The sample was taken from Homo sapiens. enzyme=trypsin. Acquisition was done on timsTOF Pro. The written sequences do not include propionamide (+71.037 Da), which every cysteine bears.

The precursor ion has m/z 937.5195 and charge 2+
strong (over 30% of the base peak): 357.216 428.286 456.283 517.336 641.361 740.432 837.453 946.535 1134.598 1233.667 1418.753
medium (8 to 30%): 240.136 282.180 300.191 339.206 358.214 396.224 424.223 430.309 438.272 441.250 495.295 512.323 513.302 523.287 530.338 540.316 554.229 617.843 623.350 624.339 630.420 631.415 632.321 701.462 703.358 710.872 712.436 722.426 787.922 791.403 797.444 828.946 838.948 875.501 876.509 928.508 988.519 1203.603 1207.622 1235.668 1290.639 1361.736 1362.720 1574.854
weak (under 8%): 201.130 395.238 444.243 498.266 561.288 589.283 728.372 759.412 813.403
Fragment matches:
  430.31 y4
  517.34 y5
  630.42 y6
  701.46 y7
  875.50 y8
  946.54 y9
  1134.60 y11
  1233.67 y12
  1361.74 y13
  1418.75 y14
  759.41 y15 2+
  1574.85 y16
  787.92 y16 2+
  837.45 y17 2+
  300.19 b3
  357.22 b4
  456.28 b5
  513.30 b6
  641.36 b7
  740.43 b8
  797.44 b9
  928.51 b10
  828.95 y17-NH3 2+
  282.18 b3-H2O
  339.21 b4-H2O
  438.27 b5-H2O
  495.30 b6-H2O
  623.35 b7-H2O
  624.34 b7-NH3
  722.43 b8-H2O
  428.29 a5
  712.44 a8
Candidate: TVVGVGQVGMACAISILGK 99%
PTMs: only the fixed ones | Chemical formula: C81H144N22O24S2 | Calculated monoisotopic mass: 1873.0165 Da | Mass error: +4.2 ppm | Intensity explained: 70% | Organism: Homo sapiens | Peptide ends: one end was not made by the enzyme | Stretches of unproven order: T1-V2, I16-K19